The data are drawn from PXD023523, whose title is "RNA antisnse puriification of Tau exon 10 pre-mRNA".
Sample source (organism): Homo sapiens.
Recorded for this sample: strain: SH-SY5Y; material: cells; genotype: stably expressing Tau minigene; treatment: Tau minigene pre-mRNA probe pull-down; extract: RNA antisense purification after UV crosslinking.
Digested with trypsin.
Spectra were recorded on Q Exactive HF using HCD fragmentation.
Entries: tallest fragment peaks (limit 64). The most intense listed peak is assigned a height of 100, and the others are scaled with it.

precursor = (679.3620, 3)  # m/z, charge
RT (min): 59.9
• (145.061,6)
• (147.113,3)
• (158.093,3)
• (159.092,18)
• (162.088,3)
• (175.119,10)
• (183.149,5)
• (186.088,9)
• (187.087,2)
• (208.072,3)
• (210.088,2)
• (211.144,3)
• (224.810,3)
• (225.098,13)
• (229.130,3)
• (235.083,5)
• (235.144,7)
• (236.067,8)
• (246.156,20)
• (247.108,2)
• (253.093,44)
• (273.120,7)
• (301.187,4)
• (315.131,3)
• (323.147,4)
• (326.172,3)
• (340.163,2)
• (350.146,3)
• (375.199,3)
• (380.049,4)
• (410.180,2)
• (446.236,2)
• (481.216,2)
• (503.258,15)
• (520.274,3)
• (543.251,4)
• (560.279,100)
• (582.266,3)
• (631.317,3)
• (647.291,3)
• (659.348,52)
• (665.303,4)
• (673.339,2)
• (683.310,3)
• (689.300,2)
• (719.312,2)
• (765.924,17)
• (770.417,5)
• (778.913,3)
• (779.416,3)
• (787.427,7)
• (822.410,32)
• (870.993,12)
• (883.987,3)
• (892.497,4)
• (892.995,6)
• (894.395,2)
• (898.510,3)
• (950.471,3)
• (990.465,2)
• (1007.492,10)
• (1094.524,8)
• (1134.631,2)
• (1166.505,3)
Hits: no confident match